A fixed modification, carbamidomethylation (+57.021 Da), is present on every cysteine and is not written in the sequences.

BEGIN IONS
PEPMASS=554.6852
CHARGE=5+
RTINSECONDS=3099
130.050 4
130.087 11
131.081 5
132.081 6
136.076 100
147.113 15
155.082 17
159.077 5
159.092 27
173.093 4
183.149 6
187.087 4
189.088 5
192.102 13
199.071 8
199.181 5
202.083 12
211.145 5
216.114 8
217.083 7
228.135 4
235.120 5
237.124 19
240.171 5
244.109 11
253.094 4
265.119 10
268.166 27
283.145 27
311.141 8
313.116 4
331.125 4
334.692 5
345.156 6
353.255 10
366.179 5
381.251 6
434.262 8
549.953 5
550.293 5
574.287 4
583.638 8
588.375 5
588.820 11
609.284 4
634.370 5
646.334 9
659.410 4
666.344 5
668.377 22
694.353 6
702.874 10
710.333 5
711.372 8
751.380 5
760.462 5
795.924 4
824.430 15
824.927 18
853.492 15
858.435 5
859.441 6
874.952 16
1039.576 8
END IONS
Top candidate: GPLINSEFYTGWLDHWGKPHSTVK, 99%
PTMs: none; Elemental formula: C130H185N33O35; Calculated monoisotopic mass: 2768.3711 Da; Mass error: +6.7 ppm; Share of listed intensity explained: 86%; Bonds covered: 16 of 23; Observed mass: 2768.390 Da; Residues the ladder does not order: G1-P2, N5-E7, G17-K18, P19-H20, S21-V23
Labelled peaks:
147.113  y1
434.262  y4
668.377  y6
334.692  y6 2+
853.492  y8
1039.576  y9
588.820  y10 2+
646.334  y11 2+
702.874  y12 2+
795.924  y13 2+
824.430  y14 2+
549.953  y14 3+
874.952  y15 2+
583.638  y15 3+
155.082  b2
268.166  b3
381.251  b4
711.372  b7
858.435  b8
130.087  y1-NH3
240.171  a3
353.255  a4
131.081  internal TG-CO
159.077  internal TG
183.149  internal PL-CO
189.088  internal ST
199.071  internal SE-H2O
202.083  internal NS
211.145  internal PL
216.114  internal GW-CO
217.083  internal SE
228.135  internal IN
235.120  internal PH
237.124  internal YT-CO
244.109  internal GW
253.094  internal DH
265.119  internal YT
283.145  internal FY-CO
311.141  internal FY
313.116  internal NSE-H2O
331.125  internal NSE
345.156  internal TGW
366.179  internal LDH
136.076  imm. Y
159.092  imm. W
550.293  y14 3+ 13C
824.927  y14 2+ 13C

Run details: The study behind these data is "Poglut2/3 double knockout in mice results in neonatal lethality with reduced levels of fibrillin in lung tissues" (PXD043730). The sample analysed here came from Mus musculus. The protease used was trypsin. Peptides were fragmented with HCD and the spectra were recorded on Q Exactive.